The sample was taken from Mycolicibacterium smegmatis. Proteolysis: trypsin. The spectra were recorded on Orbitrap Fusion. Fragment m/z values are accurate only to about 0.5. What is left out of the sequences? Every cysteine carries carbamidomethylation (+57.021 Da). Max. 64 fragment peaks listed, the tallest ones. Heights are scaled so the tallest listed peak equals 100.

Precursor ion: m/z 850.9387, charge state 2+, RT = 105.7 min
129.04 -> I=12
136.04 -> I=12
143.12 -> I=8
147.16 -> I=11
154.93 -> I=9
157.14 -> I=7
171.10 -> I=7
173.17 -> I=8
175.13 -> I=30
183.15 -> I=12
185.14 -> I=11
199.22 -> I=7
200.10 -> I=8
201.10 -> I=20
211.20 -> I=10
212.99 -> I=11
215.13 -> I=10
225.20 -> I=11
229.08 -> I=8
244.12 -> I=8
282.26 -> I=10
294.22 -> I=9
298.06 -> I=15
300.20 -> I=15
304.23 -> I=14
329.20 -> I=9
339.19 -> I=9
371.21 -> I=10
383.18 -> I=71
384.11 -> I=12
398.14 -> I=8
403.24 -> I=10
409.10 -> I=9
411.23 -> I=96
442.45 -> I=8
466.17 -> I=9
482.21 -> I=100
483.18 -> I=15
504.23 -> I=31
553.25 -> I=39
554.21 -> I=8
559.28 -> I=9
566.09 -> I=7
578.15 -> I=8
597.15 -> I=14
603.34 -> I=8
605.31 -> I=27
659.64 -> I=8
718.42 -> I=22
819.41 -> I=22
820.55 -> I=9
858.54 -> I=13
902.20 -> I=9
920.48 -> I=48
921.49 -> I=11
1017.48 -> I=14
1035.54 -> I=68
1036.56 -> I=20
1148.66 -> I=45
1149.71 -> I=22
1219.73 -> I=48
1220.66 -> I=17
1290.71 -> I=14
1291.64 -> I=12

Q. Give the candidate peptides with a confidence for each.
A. [Gln->pyro-Glu]-QADIAALDTTLTTVER (very high)

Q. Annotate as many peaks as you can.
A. y1-H2O = 157.14; y1 = 175.13; b2 = 183.15; b3 = 298.06; y2 = 304.23; a4 = 383.18; y3 = 403.24; b4 = 411.23; b5 = 482.21; b5 iso1 = 483.18; y4 = 504.23; b6 = 553.25; b6 iso1 = 554.21; y10-H2O²⁺ = 566.09; y5 = 605.31; y6 = 718.42; y7 = 819.41; y7 iso1 = 820.55; y8 = 920.48; y8 iso1 = 921.49; y9-H2O = 1017.48; y9 = 1035.54; y9 iso1 = 1036.56; y10 = 1148.66; y10 iso1 = 1149.71; y11 = 1219.73; y11 iso1 = 1220.66; y12 = 1290.71; y12 iso1 = 1291.64

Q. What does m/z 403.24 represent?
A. Peak at m/z 403.24, assigned y3: the last 3 residues (VER), charge 1+.

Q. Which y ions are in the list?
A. y1, y2, y3, y4, y5, y6, y7, y8, y9, y10, y11 and y12.